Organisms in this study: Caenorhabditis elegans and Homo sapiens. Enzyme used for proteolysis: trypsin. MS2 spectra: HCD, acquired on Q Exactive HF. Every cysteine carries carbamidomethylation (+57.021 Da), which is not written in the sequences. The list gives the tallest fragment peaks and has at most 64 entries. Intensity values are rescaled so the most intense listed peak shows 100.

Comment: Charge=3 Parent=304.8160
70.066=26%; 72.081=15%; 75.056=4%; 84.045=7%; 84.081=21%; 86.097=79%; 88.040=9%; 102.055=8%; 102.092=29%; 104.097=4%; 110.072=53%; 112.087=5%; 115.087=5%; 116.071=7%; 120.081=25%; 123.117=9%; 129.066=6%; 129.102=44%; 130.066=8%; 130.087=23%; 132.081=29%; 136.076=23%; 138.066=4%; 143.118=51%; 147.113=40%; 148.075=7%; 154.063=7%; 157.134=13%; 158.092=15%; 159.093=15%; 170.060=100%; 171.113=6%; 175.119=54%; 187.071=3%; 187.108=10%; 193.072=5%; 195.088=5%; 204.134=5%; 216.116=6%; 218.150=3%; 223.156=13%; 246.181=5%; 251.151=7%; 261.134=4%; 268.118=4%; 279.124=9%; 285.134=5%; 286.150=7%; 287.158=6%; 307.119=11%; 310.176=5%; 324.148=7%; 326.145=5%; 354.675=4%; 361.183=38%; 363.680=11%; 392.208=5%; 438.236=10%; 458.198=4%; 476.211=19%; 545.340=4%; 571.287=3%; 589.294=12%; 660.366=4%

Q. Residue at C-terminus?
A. Arginine, R.

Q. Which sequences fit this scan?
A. WHLDGER
Chance of being right: 0.99

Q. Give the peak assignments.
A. 84.045 (imm. E-H2O), 86.097 (imm. L/I), 88.040 (imm. D), 102.055 (imm. E), 110.072 (imm. H), 112.087 (imm. R-NH3), 158.092 (y1-NH3), 159.093 (imm. W), 175.119 (y1), 286.150 (y2-H2O), 324.148 (b2), 354.675 (y6-H2O²⁺), 361.183 (y3), 363.680 (y6²⁺), 458.198 (y4-H2O), 476.211 (y4), 571.287 (y5-H2O), 589.294 (y5)

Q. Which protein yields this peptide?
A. 26S proteasome non-ATPase regulatory subunit 8 (rpn-12, Q23449, Caenorhabditis elegans), residues 209 to 215.

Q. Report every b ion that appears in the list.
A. b2.

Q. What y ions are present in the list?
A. y1, y3, y4, y5 and y6.